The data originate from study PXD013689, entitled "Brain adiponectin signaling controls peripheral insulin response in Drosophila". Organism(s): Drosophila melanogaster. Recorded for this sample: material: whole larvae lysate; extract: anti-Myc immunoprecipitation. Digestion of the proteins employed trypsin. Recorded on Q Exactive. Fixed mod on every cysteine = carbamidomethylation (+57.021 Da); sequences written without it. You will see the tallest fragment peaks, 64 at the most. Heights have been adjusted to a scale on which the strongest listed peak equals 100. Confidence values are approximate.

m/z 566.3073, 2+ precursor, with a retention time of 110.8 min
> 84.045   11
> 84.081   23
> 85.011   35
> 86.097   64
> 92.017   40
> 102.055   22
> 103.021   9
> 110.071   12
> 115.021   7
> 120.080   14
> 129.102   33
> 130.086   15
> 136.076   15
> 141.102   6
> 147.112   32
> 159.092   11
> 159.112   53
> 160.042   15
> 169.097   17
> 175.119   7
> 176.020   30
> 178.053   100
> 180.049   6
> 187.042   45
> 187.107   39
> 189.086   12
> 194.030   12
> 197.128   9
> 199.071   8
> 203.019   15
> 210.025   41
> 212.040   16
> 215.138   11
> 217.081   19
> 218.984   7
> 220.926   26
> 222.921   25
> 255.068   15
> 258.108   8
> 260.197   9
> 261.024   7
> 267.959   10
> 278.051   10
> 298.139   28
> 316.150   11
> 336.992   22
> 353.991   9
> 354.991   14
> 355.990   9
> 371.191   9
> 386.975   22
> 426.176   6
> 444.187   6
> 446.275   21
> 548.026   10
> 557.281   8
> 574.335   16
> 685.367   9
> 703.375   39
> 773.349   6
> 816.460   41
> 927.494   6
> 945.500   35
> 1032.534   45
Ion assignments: y1 +K 147.112, y2 +I 260.197, y3 +W 446.275, y4 +Q 574.335, y5 +E 703.375, y6 +I 816.460, y7 +E 945.500, y8 +S 1032.534, b2 +VS 187.107, b3 +E 316.150, y1-H2O 129.102, y1-NH3 130.086, y5-H2O 685.367, y7-H2O 927.494, b2-H2O 169.097, b3-H2O 298.139, a2 159.112, int. IEQ 371.191, int. EQW-H2O 426.176, int. EQW 444.187, imm(E-H2O) 84.045, imm(K-NH3) 84.081, imm(L/I) 86.097, imm(E) 102.055, imm(W) 159.092
Proposed peptide: VSEIEQWIK
Confidence in the match: 0.99
Modified residues: none
Explained intensity: 46%
Cleavages seen: 8 of 8
From protein: Tiggrin (Tig, Q9VMD9)
Location: 827-835
Measured neutral mass: 1130.600 Da
Residues whose order the peaks leave open: none